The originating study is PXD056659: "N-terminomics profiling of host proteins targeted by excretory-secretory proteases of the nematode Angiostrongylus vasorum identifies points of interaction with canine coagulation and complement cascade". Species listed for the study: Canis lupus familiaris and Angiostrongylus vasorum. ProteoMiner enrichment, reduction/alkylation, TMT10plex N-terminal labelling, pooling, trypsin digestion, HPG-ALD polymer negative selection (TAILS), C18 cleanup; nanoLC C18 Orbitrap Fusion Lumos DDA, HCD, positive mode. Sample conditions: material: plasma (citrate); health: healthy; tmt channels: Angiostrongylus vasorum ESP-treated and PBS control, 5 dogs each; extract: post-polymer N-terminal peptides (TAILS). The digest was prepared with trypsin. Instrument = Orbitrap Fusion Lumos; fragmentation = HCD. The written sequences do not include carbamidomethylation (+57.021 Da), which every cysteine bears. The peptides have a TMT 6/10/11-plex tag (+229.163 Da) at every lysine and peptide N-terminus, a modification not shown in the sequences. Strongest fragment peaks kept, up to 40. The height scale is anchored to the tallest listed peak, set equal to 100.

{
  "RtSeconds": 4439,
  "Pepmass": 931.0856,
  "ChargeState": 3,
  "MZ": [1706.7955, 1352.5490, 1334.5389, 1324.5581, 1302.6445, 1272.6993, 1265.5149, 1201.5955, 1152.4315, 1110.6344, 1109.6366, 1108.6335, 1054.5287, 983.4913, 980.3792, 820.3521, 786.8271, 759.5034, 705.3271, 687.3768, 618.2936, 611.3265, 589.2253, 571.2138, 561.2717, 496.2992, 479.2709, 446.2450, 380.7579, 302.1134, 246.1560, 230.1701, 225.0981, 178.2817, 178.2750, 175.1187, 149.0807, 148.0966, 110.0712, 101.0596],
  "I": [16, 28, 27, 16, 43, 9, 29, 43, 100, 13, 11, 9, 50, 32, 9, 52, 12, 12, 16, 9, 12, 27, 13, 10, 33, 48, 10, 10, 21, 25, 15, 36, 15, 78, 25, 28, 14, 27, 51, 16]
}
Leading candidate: SEDGSDCGDLSHTFAGSLDDLHAR
Certainty: 0.99
Theoretical neutral mass: 2790.2354 Da
Error: -0.2 ppm
Intensity explained: 71%
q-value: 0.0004
Annotation:
110.0712  H immonium
175.1187  y(1)
225.0981  int(SH)
230.1701  tag ion
246.1560  y(2)
446.2450  b(2)
479.2709  y(4)-17
496.2992  y(4)
561.2717  b(3)
611.3265  y(5)
618.2936  b(4)
705.3271  b(5)
786.8271  b(13)-18^2
820.3521  b(6)
980.3792  b(7)
983.4913  y(9)
1054.5287  y(10)
1152.4315  b(9)
1201.5955  y(11)
1265.5149  b(10)
1302.6445  y(12)
1324.5581  a(11)
1334.5389  b(11)-18
1352.5490  b(11)